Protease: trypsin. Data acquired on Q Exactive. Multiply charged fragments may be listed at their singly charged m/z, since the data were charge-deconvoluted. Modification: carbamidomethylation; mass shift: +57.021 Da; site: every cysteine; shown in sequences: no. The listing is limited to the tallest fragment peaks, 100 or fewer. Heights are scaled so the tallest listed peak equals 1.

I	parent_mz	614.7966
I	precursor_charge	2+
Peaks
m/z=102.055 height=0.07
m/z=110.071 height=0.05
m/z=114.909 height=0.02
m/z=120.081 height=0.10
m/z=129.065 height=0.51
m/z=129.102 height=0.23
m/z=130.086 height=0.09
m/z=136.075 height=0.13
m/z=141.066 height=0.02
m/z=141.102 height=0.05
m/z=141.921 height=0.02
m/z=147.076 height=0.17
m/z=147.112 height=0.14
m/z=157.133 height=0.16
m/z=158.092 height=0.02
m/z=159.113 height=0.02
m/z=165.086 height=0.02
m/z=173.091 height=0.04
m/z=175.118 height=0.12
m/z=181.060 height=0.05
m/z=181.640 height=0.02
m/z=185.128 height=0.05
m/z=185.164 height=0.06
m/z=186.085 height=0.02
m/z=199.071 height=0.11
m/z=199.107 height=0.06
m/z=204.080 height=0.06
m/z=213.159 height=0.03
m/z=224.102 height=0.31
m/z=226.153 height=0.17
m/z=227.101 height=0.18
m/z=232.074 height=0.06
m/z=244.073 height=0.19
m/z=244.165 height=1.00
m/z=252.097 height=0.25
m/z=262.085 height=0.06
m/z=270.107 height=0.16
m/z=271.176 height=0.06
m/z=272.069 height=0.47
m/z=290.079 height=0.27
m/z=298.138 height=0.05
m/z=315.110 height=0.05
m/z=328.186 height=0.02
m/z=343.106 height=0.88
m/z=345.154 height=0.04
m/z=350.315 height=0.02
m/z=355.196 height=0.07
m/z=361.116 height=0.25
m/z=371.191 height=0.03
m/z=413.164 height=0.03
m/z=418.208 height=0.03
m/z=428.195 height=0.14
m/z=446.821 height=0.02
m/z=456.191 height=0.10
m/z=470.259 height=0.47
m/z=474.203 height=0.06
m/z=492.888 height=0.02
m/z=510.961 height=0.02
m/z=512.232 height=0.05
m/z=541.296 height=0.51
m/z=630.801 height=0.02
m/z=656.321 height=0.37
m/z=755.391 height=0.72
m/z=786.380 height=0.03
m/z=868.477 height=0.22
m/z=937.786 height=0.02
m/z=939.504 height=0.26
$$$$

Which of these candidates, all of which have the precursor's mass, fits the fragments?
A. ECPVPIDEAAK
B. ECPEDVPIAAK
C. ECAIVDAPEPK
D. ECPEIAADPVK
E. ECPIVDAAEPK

Answer C: ECAIVDAPEPK.

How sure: 0.99
Ion assignments: a1 = 102.055, y1-H2O = 129.102, y1-NH3 = 130.086, y1 = 147.112, int AI-CO = 157.133, int AI = 185.128, int IV-CO = 185.164, int PE-CO = 199.107, int CA-CO = 204.080, int IV = 213.159, y2-H2O = 226.153, int PE = 227.101, int CA = 232.074, y2 = 244.165, a2 = 262.085, b2-H2O = 272.069, b2 = 290.079, int APE = 298.138, int IVD = 328.186, b3-H2O = 343.106, y3-H2O = 355.196, b3 = 361.116, int DAPE = 413.164, b4-H2O = 456.191, y4 = 470.259, b4 = 474.203, y5 = 541.296, y6 = 656.321, y7 = 755.391, y8 = 868.477, y9 = 939.504